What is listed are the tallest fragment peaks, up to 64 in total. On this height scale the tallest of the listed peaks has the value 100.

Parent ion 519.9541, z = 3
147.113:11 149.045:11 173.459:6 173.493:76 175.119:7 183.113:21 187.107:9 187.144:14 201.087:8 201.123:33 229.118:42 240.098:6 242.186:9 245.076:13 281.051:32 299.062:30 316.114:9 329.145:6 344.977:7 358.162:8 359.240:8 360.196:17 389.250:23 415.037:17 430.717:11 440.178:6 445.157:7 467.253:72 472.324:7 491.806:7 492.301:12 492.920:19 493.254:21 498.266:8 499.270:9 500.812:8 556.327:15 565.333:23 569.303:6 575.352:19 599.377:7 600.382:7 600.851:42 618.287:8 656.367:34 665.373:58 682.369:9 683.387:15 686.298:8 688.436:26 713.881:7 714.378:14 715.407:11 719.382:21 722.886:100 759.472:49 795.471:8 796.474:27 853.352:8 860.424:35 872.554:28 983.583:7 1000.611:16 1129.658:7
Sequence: LDEAEQLALK[Carboxymethyl]GGKK
Confidence: 0.35
Alternative assignments: LDEAEQIALK[Carboxymethyl]GGKK, probability 0.35
I/L variants: identical fragment masses.
Fragment annotation, assuming the first:
y13²⁺	722.886
y12²⁺	665.373
y7	759.472
y11²⁺	600.851
b2	229.118
y12-H2O²⁺	656.367
a2	201.123
y8	872.554
y6	688.436
y4	389.250
y10²⁺	565.333
y5	575.352
y9	1000.611
y10-H2O²⁺	556.327
y13-NH3²⁺	714.378
int DE	245.076
y9-NH3²⁺	492.301
y1	147.113
int DEA	316.114
b6	686.298
b3	358.162
y9²⁺	500.812
int EA	201.087
y10	1129.658
y13-H2O²⁺	713.881
int DEAE	445.157
y9-NH3	983.583
int AEQ	329.145

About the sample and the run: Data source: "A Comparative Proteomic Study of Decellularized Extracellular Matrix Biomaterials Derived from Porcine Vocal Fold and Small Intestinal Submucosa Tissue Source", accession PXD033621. The sample was prepared from Sus scrofa. The sample: material: vocal fold; treatment: native (not decellularized). Peptides were produced with trypsin as the protease. Spectra from Orbitrap Fusion.